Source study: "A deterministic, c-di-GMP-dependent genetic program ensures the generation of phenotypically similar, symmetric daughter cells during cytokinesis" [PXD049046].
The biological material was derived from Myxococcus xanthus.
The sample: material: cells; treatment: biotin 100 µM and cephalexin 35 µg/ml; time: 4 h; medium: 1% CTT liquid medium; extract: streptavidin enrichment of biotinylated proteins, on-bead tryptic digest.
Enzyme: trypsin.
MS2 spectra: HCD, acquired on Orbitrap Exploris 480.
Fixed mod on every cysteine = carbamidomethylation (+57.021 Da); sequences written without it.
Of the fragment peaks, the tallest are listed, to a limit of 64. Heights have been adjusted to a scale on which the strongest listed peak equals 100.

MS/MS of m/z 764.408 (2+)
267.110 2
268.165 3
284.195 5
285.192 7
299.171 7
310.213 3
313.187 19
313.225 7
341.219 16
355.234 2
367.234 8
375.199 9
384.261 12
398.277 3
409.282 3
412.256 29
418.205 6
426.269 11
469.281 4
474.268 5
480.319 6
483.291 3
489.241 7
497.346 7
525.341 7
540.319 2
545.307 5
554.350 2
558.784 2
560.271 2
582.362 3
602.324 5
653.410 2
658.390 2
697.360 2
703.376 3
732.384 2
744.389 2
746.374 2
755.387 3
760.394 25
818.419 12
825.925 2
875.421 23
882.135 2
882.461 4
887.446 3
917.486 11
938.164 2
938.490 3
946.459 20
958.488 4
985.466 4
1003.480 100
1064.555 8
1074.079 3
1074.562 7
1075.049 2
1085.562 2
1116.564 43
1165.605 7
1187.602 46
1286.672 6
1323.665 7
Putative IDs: {"GALVALGADGTLAGDAR": 0.99}
PTMs: none
Elemental formula: C64H110N20O23
Calculated mass: 1526.8053 Da
Intensity explained: 69%
Bond coverage: 11 of 16
Taxon: Myxococcus xanthus
Measured neutral mass: 1526.801 Da
Fragment annotation: y4 (418.205), y5 (489.241), y6 (602.324), y7 (703.376), y8 (760.394), y9 (875.421), y10 (946.459), y11 (1003.480), y12 (1116.564), y12 2+ (558.784), y13 (1187.602), y14 (1286.672), b4 (341.219), b5 (412.256), b6 (525.341), b7 (582.362), y11-H2O (985.466), a4 (313.225), a5 (384.261), a6 (497.346), int. ALV (284.195), int. ALGA (313.187), int. ALVA (355.234)
Probable second peptide in the scan: GM(ox)GTTFVCLAVGGNK/2 at m/z 764.37, with y4 (375.199), y5 (474.268), y6 (545.307), y7 (658.390), y8 (818.419), y9 (917.486), y10 (1064.555), y11 (1165.605), y13 (1323.665)